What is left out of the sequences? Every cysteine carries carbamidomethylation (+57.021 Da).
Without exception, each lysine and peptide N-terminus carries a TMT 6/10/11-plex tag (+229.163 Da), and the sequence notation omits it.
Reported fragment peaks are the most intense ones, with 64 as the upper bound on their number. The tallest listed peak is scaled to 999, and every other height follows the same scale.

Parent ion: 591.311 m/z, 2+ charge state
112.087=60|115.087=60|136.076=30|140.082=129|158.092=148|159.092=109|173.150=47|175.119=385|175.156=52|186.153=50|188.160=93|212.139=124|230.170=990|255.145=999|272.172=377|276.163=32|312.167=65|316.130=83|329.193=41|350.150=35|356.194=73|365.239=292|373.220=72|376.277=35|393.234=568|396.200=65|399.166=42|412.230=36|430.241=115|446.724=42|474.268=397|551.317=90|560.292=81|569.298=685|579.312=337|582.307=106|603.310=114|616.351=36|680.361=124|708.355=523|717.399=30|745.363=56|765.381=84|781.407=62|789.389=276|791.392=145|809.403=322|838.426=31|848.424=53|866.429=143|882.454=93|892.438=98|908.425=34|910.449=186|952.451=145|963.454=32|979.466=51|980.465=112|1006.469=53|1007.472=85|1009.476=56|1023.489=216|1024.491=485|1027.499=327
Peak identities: 112.09 (immonium R-NH3); 136.08 (immonium Y); 158.09 (y1-NH3); 159.09 (immonium W); 175.12 (y1); 230.17 (cleaved tag); 255.15 (y2-NH3); 272.17 (y2); 316.13 (internal WE); 356.19 (y3-NH3); 365.24 (a1); 373.22 (y3); 393.23 (b1); 474.27 (y4); 551.32 (a2); 579.31 (b2); 582.31 (p-H2O^2); 603.31 (y5); 680.36 (a3); 708.36 (b3); 781.41 (a4); 789.39 (y6); 791.39 (b4-H2O); 809.40 (b4); 882.45 (a5); 892.44 (b5-H2O); 910.45 (b5)
Peptide: YWETTPR
Probability correct: 0.99
Molecular formula: C52[13C]4H81N12[15N]O15; Calculated mass: 1180.6080 Da; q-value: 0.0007

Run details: Species in the dataset: Homo sapiens and Mus musculus. Experimental condition: method: TMT isobaric labelling, high pH reversed-phase fractionation, nanoLC-MS/MS DDA; fraction: fraction 10. Proteolytic enzyme: trypsin. Fragment ions were generated by HCD.